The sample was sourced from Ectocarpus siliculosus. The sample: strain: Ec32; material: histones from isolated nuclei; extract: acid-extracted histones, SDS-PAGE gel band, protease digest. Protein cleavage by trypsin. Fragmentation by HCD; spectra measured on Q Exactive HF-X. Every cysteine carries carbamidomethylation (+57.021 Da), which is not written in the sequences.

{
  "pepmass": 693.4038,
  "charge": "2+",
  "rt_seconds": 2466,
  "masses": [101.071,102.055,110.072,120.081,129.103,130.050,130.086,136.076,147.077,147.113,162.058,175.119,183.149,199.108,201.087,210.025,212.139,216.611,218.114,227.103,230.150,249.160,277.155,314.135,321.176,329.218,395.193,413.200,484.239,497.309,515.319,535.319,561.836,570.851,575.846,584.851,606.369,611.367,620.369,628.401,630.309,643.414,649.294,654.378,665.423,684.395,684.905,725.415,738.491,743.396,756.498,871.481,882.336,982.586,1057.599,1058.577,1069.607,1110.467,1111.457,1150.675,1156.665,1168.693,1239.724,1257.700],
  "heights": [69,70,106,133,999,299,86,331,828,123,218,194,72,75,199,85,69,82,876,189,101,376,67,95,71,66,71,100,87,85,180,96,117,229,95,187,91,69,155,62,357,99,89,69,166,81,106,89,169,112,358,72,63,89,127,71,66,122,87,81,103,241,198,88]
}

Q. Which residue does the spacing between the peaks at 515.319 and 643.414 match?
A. Gap: 128.095 | Match: lysine (K) | Residue mass: 128.095

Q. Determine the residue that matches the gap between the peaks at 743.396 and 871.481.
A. The step is 128.085; lysine (K) has residue mass 128.095 and matches it.

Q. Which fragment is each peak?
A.
y1	147.077
y2	218.114
y6	630.309
y7	743.396
y8	871.481
y10	1057.599
y11	1156.665
y12	1257.700
b2	230.150
b3	329.218
b5	515.319
b6	643.414
b7	756.498
b9	982.586
b10(2+)	535.319
b11	1168.693
b11(2+)	584.851
b12	1239.724
b12(2+)	620.369
y1-NH3	130.050
y2-NH3	201.087
b2-H2O	212.139
b5-H2O	497.309
b7-H2O	738.491
b11-H2O	1150.675
b11-H2O(2+)	575.846
b12-H2O(2+)	611.367
prec-H2O(2+)	684.395
PE-CO internal	199.108
PE internal	227.103
PES internal	314.135
PESV internal	413.200
PESVA internal	484.239
Q immonium	101.071
E immonium	102.055

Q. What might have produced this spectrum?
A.
  KTVSVKLPESVAQ: very strong, 99%